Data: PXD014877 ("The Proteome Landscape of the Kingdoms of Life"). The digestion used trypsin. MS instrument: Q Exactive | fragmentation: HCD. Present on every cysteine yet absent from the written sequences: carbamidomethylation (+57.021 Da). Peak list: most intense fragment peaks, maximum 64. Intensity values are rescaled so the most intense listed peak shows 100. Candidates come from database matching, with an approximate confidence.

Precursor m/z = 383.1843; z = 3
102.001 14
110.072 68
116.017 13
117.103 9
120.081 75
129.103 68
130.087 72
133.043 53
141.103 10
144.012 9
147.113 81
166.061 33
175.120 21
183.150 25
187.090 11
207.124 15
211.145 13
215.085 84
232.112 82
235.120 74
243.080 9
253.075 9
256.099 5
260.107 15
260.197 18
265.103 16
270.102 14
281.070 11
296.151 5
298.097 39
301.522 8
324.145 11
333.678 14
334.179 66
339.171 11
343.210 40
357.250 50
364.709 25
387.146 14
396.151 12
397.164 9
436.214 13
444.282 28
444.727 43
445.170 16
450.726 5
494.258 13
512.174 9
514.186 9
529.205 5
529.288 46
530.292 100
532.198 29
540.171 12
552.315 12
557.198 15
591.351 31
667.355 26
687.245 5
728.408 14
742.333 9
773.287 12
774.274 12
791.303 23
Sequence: CVCHFSPLK
Estimated confidence: fair, 70%
Alternative assignments: CVCHFSPIK - speculative, 30%
Leucine and isoleucine cannot be told apart here.
Observed mass: 1146.531 Da
Annotation, taking the likeliest candidate: imm H (110.072), imm F (120.081), y1-H2O (129.103), y1-NH3 (130.087), a1 (133.043), y1 (147.113), PL-CO internal (183.150), PL internal (211.145), a2 (232.112), b2 (260.107), y2 (260.197), CH-CO internal (270.102), CH internal (298.097), y3 (357.250), y6 2+ (364.709), b6-H2O 2+ (387.146), b6 2+ (396.151), VCH internal (397.164), y7-NH3 2+ (436.214), y4 (444.282), y7 2+ (444.727), y8 2+ (494.258), a4 (529.205), CHFS internal (532.198), b4 (557.198), y5 (591.351), y6 (728.408), b6-H2O (773.287), b6 (791.303)